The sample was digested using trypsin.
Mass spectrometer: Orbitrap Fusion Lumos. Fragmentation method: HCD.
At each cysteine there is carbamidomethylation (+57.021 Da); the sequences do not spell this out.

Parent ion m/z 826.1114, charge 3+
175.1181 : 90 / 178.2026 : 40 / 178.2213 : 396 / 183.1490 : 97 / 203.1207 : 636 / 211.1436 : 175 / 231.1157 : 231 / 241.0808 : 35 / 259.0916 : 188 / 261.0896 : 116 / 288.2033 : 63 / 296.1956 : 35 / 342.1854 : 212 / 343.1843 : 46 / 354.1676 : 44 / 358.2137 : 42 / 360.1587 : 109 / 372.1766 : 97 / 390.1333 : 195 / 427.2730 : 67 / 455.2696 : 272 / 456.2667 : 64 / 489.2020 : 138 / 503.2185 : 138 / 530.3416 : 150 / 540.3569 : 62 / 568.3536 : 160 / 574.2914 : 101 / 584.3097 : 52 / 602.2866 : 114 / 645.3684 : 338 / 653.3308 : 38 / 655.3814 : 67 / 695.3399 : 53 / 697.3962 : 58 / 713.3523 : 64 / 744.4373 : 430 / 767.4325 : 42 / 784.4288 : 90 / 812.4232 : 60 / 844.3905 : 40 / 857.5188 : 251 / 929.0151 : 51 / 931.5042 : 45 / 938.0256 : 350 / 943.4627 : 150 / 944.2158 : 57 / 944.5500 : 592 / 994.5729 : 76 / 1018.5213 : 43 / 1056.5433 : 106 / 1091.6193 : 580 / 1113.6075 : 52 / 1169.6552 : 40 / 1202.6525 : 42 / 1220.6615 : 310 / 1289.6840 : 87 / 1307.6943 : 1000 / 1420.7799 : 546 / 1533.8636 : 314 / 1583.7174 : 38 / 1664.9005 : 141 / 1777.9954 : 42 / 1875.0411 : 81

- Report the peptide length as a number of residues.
  Its length is 20 residues.

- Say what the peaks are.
  175.1181 -> y1 | 183.1490 -> internal LP-CO | 203.1207 -> a2 | 211.1436 -> internal LP | 231.1157 -> b2 | 241.0808 -> internal EE-H2O | 259.0916 -> internal EE | 261.0896 -> internal ME | 288.2033 -> y2 | 342.1854 -> internal PLM | 354.1676 -> internal EEL-H2O | 358.2137 -> internal LML | 360.1587 -> b3 | 372.1766 -> internal EEL | 390.1333 -> internal MEE | 455.2696 -> internal LPLM | 489.2020 -> b4 | 503.2185 -> internal MEEL | 530.3416 -> y3 | 568.3536 -> internal PLMLL | 574.2914 -> a5 | 602.2866 -> b5 | 645.3684 -> y4 | 655.3814 -> internal PLMLLS | 744.4373 -> y5 | 767.4325 -> y12++ | 784.4288 -> a7 | 812.4232 -> b7 | 857.5188 -> y6 | 929.0151 -> y15-H2O++ | 938.0256 -> y15++ | 943.4627 -> b8 | 944.5500 -> y7 | 994.5729 -> y16++ | 1056.5433 -> b9 | 1091.6193 -> y8 | 1202.6525 -> y9-H2O | 1220.6615 -> y9 | 1289.6840 -> y10-H2O | 1307.6943 -> y10 | 1420.7799 -> y11 | 1533.8636 -> y12 | 1664.9005 -> y13 | 1777.9954 -> y14 | 1875.0411 -> y15

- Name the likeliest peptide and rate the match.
  VMEELPLMLLSEFSLVDK[+114.0429]LR [0.99]